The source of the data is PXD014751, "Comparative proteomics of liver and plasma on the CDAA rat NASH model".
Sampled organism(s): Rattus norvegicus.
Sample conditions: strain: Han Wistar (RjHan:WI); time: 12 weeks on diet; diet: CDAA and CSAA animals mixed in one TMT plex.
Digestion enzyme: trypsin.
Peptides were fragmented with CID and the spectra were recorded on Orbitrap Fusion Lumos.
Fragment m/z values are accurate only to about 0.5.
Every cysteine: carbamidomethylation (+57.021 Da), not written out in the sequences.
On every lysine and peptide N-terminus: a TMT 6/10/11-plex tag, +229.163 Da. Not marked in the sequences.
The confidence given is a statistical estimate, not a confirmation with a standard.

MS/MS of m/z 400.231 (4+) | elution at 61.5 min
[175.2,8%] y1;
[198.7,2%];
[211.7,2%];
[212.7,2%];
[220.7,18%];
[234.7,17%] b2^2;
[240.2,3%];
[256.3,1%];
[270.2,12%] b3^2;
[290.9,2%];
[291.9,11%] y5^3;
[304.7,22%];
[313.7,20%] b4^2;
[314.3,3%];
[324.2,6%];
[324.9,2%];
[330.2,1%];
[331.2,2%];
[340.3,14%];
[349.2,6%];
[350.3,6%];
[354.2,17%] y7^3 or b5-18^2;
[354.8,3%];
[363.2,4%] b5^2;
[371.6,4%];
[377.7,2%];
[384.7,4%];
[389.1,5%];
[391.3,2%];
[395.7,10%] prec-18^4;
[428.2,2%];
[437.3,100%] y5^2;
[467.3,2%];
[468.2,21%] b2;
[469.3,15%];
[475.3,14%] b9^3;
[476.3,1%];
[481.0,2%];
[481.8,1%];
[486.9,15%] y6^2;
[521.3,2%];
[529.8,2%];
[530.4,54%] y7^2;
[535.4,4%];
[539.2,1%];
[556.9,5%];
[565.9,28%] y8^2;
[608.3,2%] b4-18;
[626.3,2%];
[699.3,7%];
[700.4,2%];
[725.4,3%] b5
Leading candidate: THASVPEKDR (very high)
Formula: C63[13C]8H118N18[15N]2O21; Explained intensity: 68%; Source protein: Cystathionine gamma-lyase (Cth, P18757); Organism: Rattus norvegicus; Order not shown by the fragments: T1-H2, P6-D9